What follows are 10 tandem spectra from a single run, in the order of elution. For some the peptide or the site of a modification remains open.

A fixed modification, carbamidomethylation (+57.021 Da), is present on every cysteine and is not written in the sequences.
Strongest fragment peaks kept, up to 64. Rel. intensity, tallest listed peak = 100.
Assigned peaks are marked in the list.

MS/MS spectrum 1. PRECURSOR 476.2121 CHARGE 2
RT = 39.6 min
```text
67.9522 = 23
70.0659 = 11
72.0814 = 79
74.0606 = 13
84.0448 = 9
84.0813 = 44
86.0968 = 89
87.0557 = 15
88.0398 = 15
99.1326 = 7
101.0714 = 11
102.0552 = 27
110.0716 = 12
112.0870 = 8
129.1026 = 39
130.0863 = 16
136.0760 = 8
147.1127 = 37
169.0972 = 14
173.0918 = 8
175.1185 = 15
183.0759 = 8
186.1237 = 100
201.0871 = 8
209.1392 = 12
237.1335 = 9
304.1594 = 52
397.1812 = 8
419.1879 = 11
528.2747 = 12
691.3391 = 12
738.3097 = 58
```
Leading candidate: no reliable match

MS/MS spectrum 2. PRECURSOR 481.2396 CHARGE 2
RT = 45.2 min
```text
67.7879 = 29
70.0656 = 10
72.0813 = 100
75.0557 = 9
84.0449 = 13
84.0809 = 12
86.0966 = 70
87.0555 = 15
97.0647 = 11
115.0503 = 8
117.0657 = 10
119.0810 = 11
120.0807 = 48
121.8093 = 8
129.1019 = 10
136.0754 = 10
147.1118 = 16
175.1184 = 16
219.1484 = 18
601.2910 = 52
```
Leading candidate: unknown

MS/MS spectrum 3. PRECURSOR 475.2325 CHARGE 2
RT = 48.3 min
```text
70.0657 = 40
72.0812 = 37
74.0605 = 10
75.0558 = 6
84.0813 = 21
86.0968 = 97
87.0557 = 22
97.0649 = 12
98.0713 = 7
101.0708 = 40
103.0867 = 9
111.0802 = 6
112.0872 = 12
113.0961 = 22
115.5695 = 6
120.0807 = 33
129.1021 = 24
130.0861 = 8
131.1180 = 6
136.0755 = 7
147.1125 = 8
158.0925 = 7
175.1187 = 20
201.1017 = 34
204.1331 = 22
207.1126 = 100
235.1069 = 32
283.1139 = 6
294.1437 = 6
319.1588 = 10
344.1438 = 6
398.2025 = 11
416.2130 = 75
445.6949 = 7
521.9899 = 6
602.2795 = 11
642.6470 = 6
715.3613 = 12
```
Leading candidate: no confident match

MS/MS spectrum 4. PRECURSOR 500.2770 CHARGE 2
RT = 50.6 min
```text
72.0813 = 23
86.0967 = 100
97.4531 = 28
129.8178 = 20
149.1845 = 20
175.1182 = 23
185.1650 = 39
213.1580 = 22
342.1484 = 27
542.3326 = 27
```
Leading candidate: no confident match

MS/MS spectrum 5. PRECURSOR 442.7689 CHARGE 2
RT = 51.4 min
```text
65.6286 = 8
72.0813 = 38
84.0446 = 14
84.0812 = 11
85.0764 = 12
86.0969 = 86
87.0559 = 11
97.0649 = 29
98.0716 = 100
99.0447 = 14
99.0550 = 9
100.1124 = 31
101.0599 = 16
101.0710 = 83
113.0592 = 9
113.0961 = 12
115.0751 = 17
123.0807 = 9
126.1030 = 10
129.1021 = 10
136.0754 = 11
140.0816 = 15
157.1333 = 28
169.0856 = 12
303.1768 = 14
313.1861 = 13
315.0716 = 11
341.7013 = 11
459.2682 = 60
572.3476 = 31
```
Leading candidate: no confident match

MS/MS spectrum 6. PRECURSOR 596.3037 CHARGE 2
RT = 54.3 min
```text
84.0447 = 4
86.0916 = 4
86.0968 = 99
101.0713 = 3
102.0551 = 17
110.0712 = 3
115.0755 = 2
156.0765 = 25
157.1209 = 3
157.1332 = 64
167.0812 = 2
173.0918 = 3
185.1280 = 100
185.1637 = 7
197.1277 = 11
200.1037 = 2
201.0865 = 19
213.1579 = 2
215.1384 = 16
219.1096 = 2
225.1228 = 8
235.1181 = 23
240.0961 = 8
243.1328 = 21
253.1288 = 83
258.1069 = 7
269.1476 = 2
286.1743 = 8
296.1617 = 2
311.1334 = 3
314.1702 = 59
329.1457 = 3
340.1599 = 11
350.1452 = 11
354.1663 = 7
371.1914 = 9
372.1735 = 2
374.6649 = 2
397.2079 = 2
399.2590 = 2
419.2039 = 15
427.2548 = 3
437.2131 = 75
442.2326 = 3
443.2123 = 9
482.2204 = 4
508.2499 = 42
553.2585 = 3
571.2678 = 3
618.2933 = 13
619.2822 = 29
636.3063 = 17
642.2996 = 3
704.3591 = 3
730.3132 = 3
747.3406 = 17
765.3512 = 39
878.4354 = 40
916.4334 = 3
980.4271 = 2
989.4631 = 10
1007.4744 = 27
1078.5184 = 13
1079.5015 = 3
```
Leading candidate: not identified

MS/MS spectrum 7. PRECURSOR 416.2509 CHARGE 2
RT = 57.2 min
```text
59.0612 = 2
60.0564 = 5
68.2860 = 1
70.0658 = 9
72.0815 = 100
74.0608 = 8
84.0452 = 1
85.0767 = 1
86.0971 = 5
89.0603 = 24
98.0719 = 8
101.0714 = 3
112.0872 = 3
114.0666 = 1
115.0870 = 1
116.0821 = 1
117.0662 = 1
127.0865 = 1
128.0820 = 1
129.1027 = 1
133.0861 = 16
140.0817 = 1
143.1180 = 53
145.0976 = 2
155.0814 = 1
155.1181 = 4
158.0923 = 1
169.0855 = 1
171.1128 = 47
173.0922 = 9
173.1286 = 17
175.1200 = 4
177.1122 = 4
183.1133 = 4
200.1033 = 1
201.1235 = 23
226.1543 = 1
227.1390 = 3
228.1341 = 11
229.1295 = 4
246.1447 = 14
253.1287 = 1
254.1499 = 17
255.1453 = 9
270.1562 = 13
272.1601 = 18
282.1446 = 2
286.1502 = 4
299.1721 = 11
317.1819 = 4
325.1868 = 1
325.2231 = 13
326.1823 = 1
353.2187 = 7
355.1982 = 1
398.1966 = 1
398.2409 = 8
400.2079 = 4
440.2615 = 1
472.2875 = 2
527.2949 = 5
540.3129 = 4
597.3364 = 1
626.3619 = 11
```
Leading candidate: none found

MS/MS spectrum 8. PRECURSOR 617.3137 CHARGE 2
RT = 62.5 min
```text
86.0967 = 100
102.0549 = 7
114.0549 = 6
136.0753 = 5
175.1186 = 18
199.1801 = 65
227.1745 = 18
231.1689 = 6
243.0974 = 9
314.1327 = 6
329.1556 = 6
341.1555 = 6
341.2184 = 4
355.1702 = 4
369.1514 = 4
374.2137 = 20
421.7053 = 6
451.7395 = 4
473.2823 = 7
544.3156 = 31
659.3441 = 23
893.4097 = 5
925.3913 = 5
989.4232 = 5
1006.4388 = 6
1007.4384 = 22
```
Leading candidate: unassigned

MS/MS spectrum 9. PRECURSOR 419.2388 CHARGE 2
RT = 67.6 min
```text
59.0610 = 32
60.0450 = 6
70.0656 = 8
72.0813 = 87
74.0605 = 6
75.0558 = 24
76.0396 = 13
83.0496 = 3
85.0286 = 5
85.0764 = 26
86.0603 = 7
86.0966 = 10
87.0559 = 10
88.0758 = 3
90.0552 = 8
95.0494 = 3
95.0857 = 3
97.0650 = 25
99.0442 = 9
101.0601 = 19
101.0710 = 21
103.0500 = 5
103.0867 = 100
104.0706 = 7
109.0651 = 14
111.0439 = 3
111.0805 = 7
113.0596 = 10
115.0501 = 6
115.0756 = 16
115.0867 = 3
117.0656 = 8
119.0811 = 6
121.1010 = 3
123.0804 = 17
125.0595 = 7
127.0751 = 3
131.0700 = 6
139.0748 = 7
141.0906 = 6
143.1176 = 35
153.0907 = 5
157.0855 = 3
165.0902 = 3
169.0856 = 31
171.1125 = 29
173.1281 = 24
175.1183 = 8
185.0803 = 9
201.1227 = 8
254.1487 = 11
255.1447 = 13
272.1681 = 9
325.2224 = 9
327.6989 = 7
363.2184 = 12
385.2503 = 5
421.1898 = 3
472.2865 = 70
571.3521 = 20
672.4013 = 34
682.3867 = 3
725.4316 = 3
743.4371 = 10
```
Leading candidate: no confident match

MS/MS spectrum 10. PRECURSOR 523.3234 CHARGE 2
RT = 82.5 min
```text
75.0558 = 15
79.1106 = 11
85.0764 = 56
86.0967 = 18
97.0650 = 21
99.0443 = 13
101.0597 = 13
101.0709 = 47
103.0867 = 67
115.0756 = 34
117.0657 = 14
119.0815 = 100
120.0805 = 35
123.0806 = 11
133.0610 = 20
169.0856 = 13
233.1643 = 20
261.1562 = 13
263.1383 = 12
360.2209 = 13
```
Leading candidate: unassigned

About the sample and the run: The sample was prepared from Chlamydomonas reinhardtii. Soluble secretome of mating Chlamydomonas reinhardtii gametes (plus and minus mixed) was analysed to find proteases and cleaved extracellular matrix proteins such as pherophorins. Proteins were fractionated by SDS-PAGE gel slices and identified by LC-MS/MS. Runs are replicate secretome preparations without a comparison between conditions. Enzymatic digestion was performed using trypsin. MS used: Orbitrap Fusion.